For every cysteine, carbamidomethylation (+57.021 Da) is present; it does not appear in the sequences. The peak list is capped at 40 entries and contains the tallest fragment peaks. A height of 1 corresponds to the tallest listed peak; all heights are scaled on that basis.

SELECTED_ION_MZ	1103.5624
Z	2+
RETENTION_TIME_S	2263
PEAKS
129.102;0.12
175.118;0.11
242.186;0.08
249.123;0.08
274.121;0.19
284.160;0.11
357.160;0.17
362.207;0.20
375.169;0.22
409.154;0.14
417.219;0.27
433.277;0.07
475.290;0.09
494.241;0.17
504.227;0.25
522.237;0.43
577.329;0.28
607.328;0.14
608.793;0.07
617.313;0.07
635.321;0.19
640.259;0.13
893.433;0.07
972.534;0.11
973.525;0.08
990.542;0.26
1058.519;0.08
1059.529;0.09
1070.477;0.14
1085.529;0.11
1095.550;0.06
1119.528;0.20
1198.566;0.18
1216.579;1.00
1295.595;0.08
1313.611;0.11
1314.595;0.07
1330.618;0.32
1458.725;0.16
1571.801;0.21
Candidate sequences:
  LCTFILKNPPENSDSGTGKK, confident
PTMs: only the fixed ones
Chemical formula: C95H156N26O32S
Bonds covered: 11 of 19
Protein: Eukaryotic translation initiation factor 5 (EIF5, P55010)
Residues: 137-156
Organism: Homo sapiens
What each peak is:
| m/z | ion |
|---|---|
| 129.102 | y1-H2O |
| 242.186 | internal LK |
| 249.123 | internal TF |
| 274.121 | b2 |
| 357.160 | b3-H2O |
| 362.207 | internal TFI |
| 375.169 | b3 |
| 409.154 | internal CTF |
| 433.277 | y4 |
| 475.290 | internal TFIL |
| 494.241 | a4 |
| 504.227 | b4-H2O |
| 522.237 | b4 |
| 577.329 | y6 |
| 607.328 | a5 |
| 608.793 | y12++ |
| 617.313 | b5-H2O |
| 635.321 | b5 |
| 640.259 | internal PPENSD |
| 893.433 | y9 |
| 972.534 | b8-H2O |
| 973.525 | b8-NH3 |
| 990.542 | b8 |
| 1119.528 | y11 |
| 1198.566 | y12-H2O |
| 1216.579 | y12 |
| 1330.618 | y13 |
| 1458.725 | y14 |
| 1571.801 | y15 |

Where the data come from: organism=Homo sapiens. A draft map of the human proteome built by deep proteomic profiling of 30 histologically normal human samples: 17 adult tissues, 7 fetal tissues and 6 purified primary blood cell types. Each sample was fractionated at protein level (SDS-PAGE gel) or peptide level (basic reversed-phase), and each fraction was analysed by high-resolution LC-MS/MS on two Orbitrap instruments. Experimental condition: clinical group: histologically normal; time: fetal; material: ovary; extract: basic reversed-phase peptide fractionation; method: basic reversed-phase fractionation, LTQ Orbitrap Elite; fraction: 16. Digestion enzyme: trypsin. Peptides were fragmented with HCD.